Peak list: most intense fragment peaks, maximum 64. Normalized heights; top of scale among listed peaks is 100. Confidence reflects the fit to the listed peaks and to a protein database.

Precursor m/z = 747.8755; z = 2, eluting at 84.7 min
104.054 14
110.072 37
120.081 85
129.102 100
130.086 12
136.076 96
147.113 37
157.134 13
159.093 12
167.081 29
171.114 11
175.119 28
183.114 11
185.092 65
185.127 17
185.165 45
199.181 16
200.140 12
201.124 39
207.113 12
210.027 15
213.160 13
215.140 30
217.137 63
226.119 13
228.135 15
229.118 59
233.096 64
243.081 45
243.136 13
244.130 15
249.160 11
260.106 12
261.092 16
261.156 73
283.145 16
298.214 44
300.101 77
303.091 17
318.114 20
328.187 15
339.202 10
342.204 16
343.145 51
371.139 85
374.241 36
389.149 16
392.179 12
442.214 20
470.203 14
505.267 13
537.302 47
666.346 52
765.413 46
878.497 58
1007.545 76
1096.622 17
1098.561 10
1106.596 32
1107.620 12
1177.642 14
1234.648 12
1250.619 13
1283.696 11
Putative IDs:
1) EMGAVELVEYLNK (confidence 90%)
Mods: none | Molecular formula: C66H107N15O22S | Share of listed intensity explained: 67% | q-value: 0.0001 | Measured neutral mass: 1493.736 Da | Order taken from the database: E1-M2
Labelled peaks:
104.054 14 imm M
110.072 37 n/a
120.081 85 n/a
129.102 100 y1-H2O
130.086 12 y1-NH3
136.076 96 imm Y
147.113 37 y1
157.134 13 n/a
159.093 12 n/a
167.081 29 n/a
171.114 11 int AV
175.119 28 n/a
183.114 11 n/a
185.092 65 n/a
185.127 17 n/a
185.165 45 int LV-CO
199.181 16 n/a
200.140 12 int LN-CO
201.124 39 int VE-CO
207.113 12 n/a
210.027 15 n/a
213.160 13 int LV
215.140 30 int EL-CO
217.137 63 n/a
226.119 13 n/a
228.135 15 int LN
229.118 59 int VE
233.096 64 a2
243.081 45 b2-H2O
243.136 13 int EL
244.130 15 y2-NH3
249.160 11 n/a
260.106 12 int MGA
261.092 16 b2
261.156 73 y2
283.145 16 n/a
298.214 44 n/a
300.101 77 b3-H2O
303.091 17 n/a
318.114 20 b3
328.187 15 n/a
339.202 10 n/a
342.204 16 int VEL
343.145 51 n/a
371.139 85 b4-H2O
374.241 36 y3
389.149 16 b4
392.179 12 int VEY
442.214 20 n/a
470.203 14 b5-H2O
505.267 13 int LVEY
537.302 47 y4
666.346 52 y5
765.413 46 y6
878.497 58 y7
1007.545 76 y8
1096.622 17 n/a
1098.561 10 n/a
1106.596 32 y9
1107.620 12 n/a
1177.642 14 y10
1234.648 12 y11
1250.619 13 n/a
1283.696 11 n/a

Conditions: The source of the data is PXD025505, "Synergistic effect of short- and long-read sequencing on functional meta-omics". The sample: organism: human gut metagenome; material: feces; clinical group: healthy; extract: protein fraction from sequential DNA/RNA/protein extraction, in-gel tryptic digest. Digestion was done with trypsin. Acquired on Q Exactive HF.